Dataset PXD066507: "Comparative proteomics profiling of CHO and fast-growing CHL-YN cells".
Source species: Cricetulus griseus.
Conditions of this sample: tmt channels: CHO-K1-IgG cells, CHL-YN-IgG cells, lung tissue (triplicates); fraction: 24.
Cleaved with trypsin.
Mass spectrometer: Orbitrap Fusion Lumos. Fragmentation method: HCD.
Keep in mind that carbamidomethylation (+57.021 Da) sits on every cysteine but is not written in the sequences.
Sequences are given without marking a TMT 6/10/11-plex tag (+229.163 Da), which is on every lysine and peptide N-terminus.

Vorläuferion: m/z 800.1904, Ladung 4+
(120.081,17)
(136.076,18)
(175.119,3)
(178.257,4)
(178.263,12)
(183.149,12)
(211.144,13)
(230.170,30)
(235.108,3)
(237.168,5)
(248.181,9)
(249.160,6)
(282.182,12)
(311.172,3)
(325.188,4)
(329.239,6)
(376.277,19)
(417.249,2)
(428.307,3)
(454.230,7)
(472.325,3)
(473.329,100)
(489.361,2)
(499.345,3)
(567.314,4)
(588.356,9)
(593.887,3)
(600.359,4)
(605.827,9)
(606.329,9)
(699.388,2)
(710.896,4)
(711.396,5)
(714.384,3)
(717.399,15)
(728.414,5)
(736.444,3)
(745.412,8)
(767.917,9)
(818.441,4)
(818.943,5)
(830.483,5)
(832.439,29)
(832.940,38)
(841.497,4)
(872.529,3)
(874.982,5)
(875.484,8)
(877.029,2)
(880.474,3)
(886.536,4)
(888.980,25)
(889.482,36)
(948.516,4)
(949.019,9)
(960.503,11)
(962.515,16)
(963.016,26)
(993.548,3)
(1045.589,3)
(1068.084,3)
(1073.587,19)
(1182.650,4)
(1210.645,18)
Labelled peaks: 376.277 y1+ +K | 473.329 y2+ +P | 237.168 y2++ | 588.356 y3+ +D | 717.399 y4+ +E | 830.483 y5+ +I | 993.548 y6+ +Y | 711.396 y10++ | 889.482 y13++ +NEL | 818.441 y19+++ | 329.239 b1+ +V | 428.307 b2+ +V | 499.345 b3+ +A | 745.412 b5+ +MD | 960.503 b7+ +TN | 1073.587 b8+ +L | 1210.645 b9+ +H | 605.827 b9++ | 710.896 b11++ +PL | 767.917 b12++ +N | 832.439 b13++ +E | 888.980 b14++ +L | 962.515 b15++ +F | 699.388 y4-H2O+ | 880.474 b14-NH3++ | 1045.589 a8+ | 1182.650 a9+ | 183.149 int PL-CO | 211.144 int PL | 235.108 int AY | 282.182 int PLA | 325.188 int PLN | 454.230 int PLNE | 567.314 int PLNEL | 714.384 int PLNELF | 120.081 immonium F | 136.076 immonium Y | 230.170 cleaved tag | 606.329 b9++ M+1 | 832.940 b13++ M+1 | 963.016 b15++ M+1
Best match: VVAMDTNLHPLNELFPLAYIEDPK
Certainty: confident, 99%
Competing matches: none
PTMs: only the fixed ones
Chemical formula: C142[13C]8H235N31[15N]2O41S
Monoisotopic mass: 3196.7248 Da
Mass error: +2.4 ppm
Intensity explained: 85%
Bond coverage: 18 of 23
From protein: Murinoglobulin-1-like isoform X2 (LOC100760619, A0A9J7H7Y7)
Species: Cricetulus griseus
Neutral mass: 3196.732 Da
Residues whose order the peaks leave open: M4-D5, T6-N7, P10-L11, P16-A18